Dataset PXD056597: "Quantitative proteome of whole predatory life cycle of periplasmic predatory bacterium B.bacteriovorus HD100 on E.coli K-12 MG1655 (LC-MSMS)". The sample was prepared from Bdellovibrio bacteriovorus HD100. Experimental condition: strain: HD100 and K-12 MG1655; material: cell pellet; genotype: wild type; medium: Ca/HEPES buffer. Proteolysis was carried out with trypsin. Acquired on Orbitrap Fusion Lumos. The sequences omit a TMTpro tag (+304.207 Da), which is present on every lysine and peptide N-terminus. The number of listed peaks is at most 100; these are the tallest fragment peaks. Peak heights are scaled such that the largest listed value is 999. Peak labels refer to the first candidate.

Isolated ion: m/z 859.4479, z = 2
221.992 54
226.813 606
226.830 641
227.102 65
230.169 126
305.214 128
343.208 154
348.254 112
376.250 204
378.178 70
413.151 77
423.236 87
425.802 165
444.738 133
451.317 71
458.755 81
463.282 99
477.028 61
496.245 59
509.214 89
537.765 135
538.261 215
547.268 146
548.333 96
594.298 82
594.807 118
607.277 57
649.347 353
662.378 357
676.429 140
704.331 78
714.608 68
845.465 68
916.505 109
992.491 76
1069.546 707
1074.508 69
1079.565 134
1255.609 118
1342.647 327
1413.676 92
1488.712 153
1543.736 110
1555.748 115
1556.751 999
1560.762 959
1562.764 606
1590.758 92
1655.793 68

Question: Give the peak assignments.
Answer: y9 1069.546, y11 +GE 1255.609, y12 +S 1342.647, b1 +A 376.250, b2 +S 463.282, b4 +GE 649.347, b6 +PV 845.465, b7 +A 916.505, b8 +Y 1079.565, y3-NH3 378.178, y4-NH3 509.214, a1 348.254, intact tag 305.214

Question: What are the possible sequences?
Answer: ASGEPVAYIMGYR (confident)